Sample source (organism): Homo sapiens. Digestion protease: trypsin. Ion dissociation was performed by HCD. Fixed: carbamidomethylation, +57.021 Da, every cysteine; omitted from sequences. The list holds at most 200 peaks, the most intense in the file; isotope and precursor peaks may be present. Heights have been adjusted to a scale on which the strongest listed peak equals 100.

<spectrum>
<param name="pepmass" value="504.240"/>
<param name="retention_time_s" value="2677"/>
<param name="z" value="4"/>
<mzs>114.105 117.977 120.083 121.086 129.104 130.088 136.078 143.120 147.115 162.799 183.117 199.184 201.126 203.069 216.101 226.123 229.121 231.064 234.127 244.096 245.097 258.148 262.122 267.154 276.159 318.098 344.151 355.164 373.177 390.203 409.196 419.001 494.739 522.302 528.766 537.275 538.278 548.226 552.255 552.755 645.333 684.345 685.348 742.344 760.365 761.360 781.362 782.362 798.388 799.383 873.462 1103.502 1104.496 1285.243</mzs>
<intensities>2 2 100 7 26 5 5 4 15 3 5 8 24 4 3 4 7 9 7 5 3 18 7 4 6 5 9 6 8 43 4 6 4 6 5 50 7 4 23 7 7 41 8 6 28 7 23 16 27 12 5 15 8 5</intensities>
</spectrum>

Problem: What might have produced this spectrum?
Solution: KKDASDDLDDLNFFNQ[Deamidated]K, probability 85%

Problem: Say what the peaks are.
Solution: y1 (147.115) | y2 (276.159) | y3 (390.203) | y4 (537.275) | y5 (684.345) | y6 (798.388) | b2++ (129.104) | b6 (645.333) | b7 (760.365) | b9++ (494.739) | b10 (1103.502) | b10++ (552.255) | y1-NH3 (130.088) | y2-H2O (258.148) | y3-NH3 (373.177) | y6-NH3 (781.362) | b7-H2O (742.344) | internal DL-CO (201.126) | internal SD (203.069) | internal NQ[Deamidated]-CO (216.101) | internal DL (229.121) | internal DD (231.064) | internal NF-CO (234.127) | internal NQ[Deamidated] (244.096) | internal NF (262.122) | internal SDD (318.098) | internal DDL (344.151) | internal NFF (409.196) | imm(F) (120.083) | imm(F) isotope (121.086) | y4 isotope (538.278) | b10++ isotope (552.755) | y5 isotope (685.348) | y6-NH3 isotope (782.362) | b10 isotope (1104.496)

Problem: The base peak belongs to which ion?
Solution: The ion imm(F) gives the peak at m/z 120.083; it corresponds to the immonium ion of phenylalanine.

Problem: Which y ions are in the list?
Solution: y1, y2, y3, y4, y5 and y6.

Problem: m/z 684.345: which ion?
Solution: Peak m/z 684.345 -> y5: the last 5 residues (FFNQK), charge 1+.

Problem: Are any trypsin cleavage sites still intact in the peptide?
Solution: The missed-cleavage count is 2, with no cut after K1 and K2.